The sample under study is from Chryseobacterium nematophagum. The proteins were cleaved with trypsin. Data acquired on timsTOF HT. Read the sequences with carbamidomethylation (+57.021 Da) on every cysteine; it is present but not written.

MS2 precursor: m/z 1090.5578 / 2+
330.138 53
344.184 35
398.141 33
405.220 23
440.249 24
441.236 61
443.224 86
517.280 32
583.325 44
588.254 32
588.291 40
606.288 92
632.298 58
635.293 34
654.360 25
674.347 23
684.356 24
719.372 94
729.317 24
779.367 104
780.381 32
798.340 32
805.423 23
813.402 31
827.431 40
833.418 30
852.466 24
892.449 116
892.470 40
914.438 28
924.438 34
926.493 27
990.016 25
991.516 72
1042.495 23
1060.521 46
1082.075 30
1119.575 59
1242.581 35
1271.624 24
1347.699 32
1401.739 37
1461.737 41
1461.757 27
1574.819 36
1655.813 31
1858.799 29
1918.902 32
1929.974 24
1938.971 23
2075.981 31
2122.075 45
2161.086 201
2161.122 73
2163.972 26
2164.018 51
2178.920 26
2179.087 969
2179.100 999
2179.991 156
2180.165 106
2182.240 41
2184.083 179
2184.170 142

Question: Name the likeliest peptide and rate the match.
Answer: SNQLYINDIQVLFDDVQR
Confidence: 0.99

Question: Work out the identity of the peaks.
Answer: [(330.14, "b3"), (443.22, "b4"), (517.28, "y4"), (606.29, "b5"), (632.30, "y5"), (674.35, "y11(2+)"), (719.37, "b6"), (779.37, "y6"), (805.42, "a7"), (833.42, "b7"), (892.45, "y7"), (990.02, "y16(2+)"), (991.52, "y8"), (1119.58, "y9"), (1271.62, "b11-NH3"), (1347.70, "y11"), (1401.74, "b12"), (1461.74, "y12"), (1574.82, "y13")]

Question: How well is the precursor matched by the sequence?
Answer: Theoretical m/z 1090.5527; mass error +4.6 ppm.

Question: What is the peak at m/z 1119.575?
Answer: m/z 1119.575 is y9: the last 9 residues (QVLFDDVQR), charge 1+.

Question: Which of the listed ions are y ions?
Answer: y4, y5, y6, y7, y8, y9, y11, y12, y13 and y16.

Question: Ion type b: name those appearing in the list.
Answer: b3, b4, b5, b6, b7 and b12.